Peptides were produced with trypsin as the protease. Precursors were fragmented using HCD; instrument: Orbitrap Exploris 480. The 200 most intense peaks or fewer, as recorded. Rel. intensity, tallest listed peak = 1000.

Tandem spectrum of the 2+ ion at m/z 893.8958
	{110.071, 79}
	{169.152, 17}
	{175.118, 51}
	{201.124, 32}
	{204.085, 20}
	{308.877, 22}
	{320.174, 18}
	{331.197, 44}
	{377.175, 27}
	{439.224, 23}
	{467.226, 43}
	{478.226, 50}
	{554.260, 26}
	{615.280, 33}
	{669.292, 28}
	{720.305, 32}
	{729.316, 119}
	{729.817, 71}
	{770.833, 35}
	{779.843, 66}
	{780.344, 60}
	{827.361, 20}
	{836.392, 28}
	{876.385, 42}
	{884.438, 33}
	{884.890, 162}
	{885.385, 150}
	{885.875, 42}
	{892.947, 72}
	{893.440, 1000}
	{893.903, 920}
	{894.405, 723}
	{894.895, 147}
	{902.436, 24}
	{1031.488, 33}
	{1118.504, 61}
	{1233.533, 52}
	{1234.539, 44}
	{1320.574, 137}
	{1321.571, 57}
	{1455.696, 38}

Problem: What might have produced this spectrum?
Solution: DLTHSDSESSLHTSDR
Reliability: 99%

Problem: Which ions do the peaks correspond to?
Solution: 110.07 = imm H, 175.12 = y1+, 201.12 = a2+, 377.18 = y3+, 467.23 = b4+, 478.23 = y4+, 554.26 = b5+, 615.28 = y5+, 669.29 = b6+, 720.31 = y13-H2O++, 729.32 = y13++, 729.82 = y13++ isotope, 770.83 = y14-H2O++, 779.84 = y14++, 780.34 = y14++ isotope, 827.36 = y15-H2O++, 836.39 = y15++, 884.44 = y8-H2O+, 884.89 = parent-H2O++, 885.39 = parent-H2O++ isotope, 893.90 = parent++, 894.41 = parent++ isotope, 902.44 = y8+, 1031.49 = y9+, 1118.50 = y10+, 1233.53 = y11+, 1234.54 = y11+ isotope, 1320.57 = y12+, 1321.57 = y12+ isotope

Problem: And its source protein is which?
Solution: Stromal interaction molecule 1 (Stim1, P84903), residues 515 to 530 (shared; other genes: 1).

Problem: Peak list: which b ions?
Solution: b4, b5 and b6.

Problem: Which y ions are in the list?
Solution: y1, y3, y4, y5, y8, y9, y10, y11, y12, y13, y14 and y15.